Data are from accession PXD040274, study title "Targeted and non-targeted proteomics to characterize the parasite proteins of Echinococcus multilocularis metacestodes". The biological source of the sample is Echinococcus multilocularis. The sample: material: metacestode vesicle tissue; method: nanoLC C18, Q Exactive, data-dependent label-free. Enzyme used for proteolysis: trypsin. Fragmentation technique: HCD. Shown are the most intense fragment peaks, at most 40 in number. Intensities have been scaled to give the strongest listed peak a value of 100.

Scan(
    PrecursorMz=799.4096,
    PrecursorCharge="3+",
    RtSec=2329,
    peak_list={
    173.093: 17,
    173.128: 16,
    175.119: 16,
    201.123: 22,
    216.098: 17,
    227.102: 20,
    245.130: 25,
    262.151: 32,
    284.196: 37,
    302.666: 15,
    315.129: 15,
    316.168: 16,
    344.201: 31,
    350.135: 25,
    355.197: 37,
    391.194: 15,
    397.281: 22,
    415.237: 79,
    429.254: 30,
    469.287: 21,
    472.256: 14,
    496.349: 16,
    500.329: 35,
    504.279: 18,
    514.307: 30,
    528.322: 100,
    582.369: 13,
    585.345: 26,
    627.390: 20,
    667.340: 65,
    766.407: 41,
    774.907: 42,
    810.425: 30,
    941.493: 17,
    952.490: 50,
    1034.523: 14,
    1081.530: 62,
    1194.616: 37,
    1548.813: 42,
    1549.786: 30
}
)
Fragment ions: 175.119 is y1 +R, 262.151 is y2 +S, 391.194 is y3 +E, 504.279 is y4 +L, 667.340 is y5 +Y, 766.407 is y6 +V, 952.490 is y7 +W, 1081.530 is y8 +E, 1194.616 is y9 +I, 1548.813 is y12 +PEK, 774.907 is y12^2, 810.425 is y13^2 +A, 941.493 is y15^2 +YV, 1034.523 is y17^2 +GE, 201.123 is b2 +LS, 173.128 is a2, 216.098 is internal-SQ, 227.102 is internal-PE, 315.129 is internal-QGE, 350.135 is internal-GEY, 355.197 is internal-PEK
Ranked matches:
  LSQGEYVAPEKIEWVYLESR (prob. 0.99)
Modifications: none; Elemental formula: C110H166N26O34; Source protein: long-chain-fatty-acid--CoA ligase (EmuJ_000078800, A0A087VXW2); Protein positions: 565-584; Taxon: Echinococcus multilocularis; Residues whose order the peaks leave open: L1-S2, G4-E5, Y6-V7, P9-K11